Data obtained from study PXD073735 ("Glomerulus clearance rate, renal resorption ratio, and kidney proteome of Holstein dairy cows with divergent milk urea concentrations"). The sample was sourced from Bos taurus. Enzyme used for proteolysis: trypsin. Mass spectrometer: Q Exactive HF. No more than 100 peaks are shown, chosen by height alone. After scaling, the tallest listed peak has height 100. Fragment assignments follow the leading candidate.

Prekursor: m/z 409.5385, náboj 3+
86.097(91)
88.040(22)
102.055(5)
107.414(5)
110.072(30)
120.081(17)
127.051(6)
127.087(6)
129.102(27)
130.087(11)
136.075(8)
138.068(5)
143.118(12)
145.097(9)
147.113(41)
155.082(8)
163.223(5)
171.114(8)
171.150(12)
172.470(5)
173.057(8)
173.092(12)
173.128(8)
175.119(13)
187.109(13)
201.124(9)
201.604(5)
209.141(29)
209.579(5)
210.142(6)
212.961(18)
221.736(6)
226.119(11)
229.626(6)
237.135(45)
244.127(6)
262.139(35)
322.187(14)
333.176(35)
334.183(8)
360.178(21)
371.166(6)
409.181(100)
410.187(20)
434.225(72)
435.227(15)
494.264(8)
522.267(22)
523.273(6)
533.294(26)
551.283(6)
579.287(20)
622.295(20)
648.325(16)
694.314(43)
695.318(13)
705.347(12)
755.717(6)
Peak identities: 147.113 y1; 262.139 y2; 333.176 y3; 434.225 y4; 533.294 y5; 648.325 y6; 705.347 y7; 237.135 b2; 522.267 b5; 579.287 b6; 694.314 b7; 129.102 y1-H2O; 130.087 y1-NH3; 244.127 y2-H2O; 209.141 a2; 143.118 internal LG-CO; 145.097 internal TA-CO; 155.082 internal TA-H2O; 171.114 internal LG; 173.057 internal GD; 173.092 internal TA; 173.128 internal VT-CO; 201.124 internal VT; 86.097 L/I immonium; 88.040 D immonium; 110.072 H immonium; 210.142 a2+i; 334.183 y3+i; 435.227 y4+i; 523.273 b5+i; 695.318 b7+i
Putative peptide: HVGDLGN[+0.9840]VTADK
Probability correct: 99%
Mods: deamidation on N7
Theoretical neutral mass: 1225.5939 Da
Cleavages seen: 8 of 11